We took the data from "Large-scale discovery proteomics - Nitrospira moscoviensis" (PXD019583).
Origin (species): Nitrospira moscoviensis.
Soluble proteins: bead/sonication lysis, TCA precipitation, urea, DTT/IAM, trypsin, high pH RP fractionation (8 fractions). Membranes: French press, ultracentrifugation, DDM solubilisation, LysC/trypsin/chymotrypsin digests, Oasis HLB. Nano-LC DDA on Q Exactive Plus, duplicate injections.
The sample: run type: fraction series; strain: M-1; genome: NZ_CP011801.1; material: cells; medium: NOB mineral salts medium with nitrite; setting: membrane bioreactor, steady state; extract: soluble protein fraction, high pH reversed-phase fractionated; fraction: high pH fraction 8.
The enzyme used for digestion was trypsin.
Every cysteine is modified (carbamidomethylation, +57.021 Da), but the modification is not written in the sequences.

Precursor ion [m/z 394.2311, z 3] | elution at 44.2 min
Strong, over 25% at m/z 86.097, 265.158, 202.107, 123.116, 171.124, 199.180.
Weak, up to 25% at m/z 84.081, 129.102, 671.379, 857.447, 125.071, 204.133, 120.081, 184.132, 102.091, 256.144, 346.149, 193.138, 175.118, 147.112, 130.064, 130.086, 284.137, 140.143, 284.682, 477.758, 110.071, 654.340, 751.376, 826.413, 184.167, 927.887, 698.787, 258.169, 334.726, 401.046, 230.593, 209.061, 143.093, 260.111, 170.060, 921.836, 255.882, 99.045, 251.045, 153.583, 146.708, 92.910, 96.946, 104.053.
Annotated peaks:
147.112,y1
204.133,y2
671.379,y6
477.758,y8++
129.102,y1-H2O
130.086,y1-NH3
199.180,a2
84.081,immonium K-NH3
86.097,immonium L/I
Proposed peptides:
#1 ILPWVRPDGK, probability 0.99
PTMs: none; Elemental formula: C56H89N15O13; Calculated monoisotopic mass: 1179.6764 Da; Precursor error: -4.2 ppm; Bond coverage: 4 of 9; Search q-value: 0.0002; Protein match: S-adenosylmethionine synthase (metK, A0A0K2G880); Position in protein: 153-162; Species: Nitrospira moscoviensis; Neutral mass: 1179.671 Da